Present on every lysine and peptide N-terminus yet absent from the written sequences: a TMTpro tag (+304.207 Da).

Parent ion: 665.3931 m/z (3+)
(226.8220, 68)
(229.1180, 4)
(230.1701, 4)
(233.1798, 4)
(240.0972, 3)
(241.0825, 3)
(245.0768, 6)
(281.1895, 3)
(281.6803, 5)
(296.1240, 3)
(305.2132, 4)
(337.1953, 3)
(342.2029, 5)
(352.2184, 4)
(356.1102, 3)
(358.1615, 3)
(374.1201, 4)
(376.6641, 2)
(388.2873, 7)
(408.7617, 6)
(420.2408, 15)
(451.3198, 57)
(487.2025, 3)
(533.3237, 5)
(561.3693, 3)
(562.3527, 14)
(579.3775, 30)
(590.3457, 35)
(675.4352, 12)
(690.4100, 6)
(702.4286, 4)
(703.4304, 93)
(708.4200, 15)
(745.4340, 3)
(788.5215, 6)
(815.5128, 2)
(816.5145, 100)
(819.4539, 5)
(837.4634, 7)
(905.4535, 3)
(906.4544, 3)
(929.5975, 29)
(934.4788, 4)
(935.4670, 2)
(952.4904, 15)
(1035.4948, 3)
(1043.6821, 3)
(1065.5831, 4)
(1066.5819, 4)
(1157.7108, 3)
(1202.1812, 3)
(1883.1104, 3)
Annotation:
m/z 451.3198: y1 +K
m/z 579.3775: y2 +Q
m/z 708.4200: y3 +E
m/z 837.4634: y4 +E
m/z 952.4904: y5 +D
m/z 1065.5831: y6 +I
m/z 420.2408: b1 +D
m/z 533.3237: b2 +L
m/z 590.3457: b3 +G
m/z 703.4304: b4 +L
m/z 816.5145: b5 +L
m/z 929.5975: b6 +I
m/z 1157.7108: b8 +ID
m/z 561.3693: y2-H2O
m/z 281.6803: y2-NH3^2
m/z 690.4100: y3-H2O
m/z 819.4539: y4-H2O
m/z 934.4788: y5-H2O
m/z 935.4670: y5-NH3
m/z 562.3527: a3
m/z 675.4352: a4
m/z 788.5215: a5
m/z 229.1180: ID internal
m/z 245.0768: DE internal
m/z 342.2029: IID internal
m/z 356.1102: DEE-H2O internal
m/z 358.1615: IDE internal
m/z 374.1201: DEE internal
m/z 487.2025: IDEE internal
m/z 305.2132: whole tag
m/z 1066.5819: y6+i
Plausible peptides:
1. DLGLLIIDEEQK (prob. 99%)
Modifications: only the fixed ones; Elemental formula: C77[13C]14H154N16[15N]4O28; Matched intensity: 79%; Bonds covered: 11 of 11; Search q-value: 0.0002; Neutral mass: 1993.157 Da; Order taken from the database: none

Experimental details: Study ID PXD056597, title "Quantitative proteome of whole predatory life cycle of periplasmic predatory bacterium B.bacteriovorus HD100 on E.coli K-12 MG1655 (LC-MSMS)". Taxon: Bdellovibrio bacteriovorus HD100. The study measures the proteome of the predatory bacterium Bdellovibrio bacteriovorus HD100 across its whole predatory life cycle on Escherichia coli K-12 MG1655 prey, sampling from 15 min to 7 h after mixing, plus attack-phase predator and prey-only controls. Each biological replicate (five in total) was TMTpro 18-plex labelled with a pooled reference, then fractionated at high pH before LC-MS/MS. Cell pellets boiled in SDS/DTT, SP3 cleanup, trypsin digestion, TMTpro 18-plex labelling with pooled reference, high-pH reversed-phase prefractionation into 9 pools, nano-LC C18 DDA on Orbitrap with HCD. Sample conditions: strain: HD100 and K-12 MG1655; material: cell pellet; genotype: wild type; medium: Ca/HEPES buffer. Proteolysis was carried out with trypsin. The measurements were made on Orbitrap Fusion Lumos.